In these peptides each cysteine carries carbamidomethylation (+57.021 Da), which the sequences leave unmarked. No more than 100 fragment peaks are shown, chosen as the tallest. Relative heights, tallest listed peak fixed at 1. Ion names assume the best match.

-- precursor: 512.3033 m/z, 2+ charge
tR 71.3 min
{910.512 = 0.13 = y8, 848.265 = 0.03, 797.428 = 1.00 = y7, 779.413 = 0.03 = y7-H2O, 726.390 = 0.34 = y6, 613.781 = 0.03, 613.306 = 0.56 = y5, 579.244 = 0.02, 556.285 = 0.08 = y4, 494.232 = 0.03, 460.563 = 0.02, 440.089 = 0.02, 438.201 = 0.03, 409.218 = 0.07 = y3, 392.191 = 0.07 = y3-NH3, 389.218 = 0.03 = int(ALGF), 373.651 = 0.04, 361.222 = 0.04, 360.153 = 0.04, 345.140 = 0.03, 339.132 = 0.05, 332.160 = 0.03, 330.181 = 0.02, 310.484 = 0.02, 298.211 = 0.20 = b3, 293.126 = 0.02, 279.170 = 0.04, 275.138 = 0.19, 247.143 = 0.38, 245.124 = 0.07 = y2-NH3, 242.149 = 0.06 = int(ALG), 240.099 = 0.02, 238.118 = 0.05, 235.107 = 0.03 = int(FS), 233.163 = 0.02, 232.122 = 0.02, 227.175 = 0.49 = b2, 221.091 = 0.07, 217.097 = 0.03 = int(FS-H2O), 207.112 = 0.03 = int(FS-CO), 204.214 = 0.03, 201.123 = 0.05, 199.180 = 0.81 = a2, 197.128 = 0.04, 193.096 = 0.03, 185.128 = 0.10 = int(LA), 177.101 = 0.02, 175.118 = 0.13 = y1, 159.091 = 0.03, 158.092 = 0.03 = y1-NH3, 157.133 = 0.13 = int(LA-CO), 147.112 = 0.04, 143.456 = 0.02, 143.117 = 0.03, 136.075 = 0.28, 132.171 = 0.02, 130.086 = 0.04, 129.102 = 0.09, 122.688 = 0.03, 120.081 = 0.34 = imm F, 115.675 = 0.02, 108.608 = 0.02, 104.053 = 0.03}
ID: LLALGFFSR (firm, 99%)
Chemical formula: C50H78N12O11; Calculated mass: 1022.5913 Da; Mass error: +0.7 ppm; Explained intensity: 69%; Residues the ladder does not order: F7-S8

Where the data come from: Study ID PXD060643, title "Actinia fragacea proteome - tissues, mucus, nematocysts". The sample was prepared from Actinia fragacea. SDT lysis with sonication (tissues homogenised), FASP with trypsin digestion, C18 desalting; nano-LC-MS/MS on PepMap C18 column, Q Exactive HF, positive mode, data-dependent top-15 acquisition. Experimental condition: material: nematocysts; extract: SDT buffer protein extract, trypsin digest. Peptides were generated by digestion with trypsin. The mass spectrometer was Q Exactive HF.